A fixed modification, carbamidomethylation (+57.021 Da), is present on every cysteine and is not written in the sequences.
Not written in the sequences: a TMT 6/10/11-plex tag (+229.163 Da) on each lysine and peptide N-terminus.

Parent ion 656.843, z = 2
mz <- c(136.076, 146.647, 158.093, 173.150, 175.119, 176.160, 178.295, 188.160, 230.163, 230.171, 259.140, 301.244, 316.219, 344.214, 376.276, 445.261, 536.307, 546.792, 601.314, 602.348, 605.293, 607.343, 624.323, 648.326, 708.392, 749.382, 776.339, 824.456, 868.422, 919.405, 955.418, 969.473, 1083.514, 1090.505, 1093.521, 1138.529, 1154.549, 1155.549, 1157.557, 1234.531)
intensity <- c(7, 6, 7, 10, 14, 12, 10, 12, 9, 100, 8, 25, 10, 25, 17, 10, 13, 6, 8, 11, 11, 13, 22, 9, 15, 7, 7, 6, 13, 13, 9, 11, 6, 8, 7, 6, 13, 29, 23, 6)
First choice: NTCTACK
Est. probability: 0.99
Formula: C47[13C]8H95N13[15N]2O17S2
Monoisotopic mass: 1311.6681 Da
Explained intensity: 47%
Backbone bonds with an ion: 6 of 6
Protein match: Protein bassoon (Bsn, O88737)
Position in protein: 482-488
Protein's organism: Mus musculus
Explained peaks: 230.17 cleaved tag, 344.21 b1, 376.28 y1, 708.39 y4, 607.34 y3, 868.42 y5, 919.41 b6-H2O, 536.31 y2, 605.29 b3, 969.47 y6, 445.26 b2, 316.22 a1, 648.33 precursor-NH3 2+

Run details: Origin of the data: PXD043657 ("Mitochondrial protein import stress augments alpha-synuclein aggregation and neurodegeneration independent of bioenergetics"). Organism of origin: Mus musculus. Sample details: material: spinal cord, Triton X-100 insoluble fraction; extract: 0.5% Triton X-100 insoluble fraction. Digestion of the proteins employed trypsin. Spectra from Orbitrap Fusion Lumos.